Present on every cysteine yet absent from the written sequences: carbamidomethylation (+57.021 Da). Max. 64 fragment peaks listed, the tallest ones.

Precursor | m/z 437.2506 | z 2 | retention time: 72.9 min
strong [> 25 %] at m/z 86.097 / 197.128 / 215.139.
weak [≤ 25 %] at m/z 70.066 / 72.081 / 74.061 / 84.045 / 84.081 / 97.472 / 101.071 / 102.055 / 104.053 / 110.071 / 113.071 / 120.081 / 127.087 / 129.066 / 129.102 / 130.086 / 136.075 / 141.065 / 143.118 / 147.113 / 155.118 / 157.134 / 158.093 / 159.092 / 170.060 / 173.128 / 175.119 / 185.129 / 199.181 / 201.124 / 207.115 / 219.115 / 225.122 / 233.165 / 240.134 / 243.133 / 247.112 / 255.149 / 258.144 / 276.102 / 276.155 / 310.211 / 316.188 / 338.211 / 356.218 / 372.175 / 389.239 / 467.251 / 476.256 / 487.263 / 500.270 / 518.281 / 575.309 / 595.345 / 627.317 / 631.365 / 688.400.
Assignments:
147.113: y1
276.155: y2
389.239: y3
518.281: y4
631.365: y5
316.188: y5 2+
243.133: b2
356.218: b3
129.102: y1-H2O
130.086: y1-NH3
258.144: y2-H2O
500.270: y4-H2O
225.122: b2-H2O
338.211: b3-H2O
467.251: b4-H2O
102.055: a1
215.139: a2
372.175: ELE internal
84.045: immonium E-H2O
84.081: immonium K-NH3
86.097: immonium L/I
Plausible peptides:
1) ELLELEK	0.98
PTMs: none | Monoisotopic mass: 872.4855 Da | Explained intensity: 71% | Backbone bonds with an ion: 5 of 6 | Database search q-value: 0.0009 | Protein match: Protein piccolo (Pclo, Q9QYX7) | Location: 3148-3154 | Observed mass: 872.487 Da | Order not shown by the fragments: E1-L2

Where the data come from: The origin of the sample is Mus musculus. Conditions of this sample: genotype: wild type. For digestion, trypsin was used. Spectra from Q Exactive Plus, fragmentation method HCD.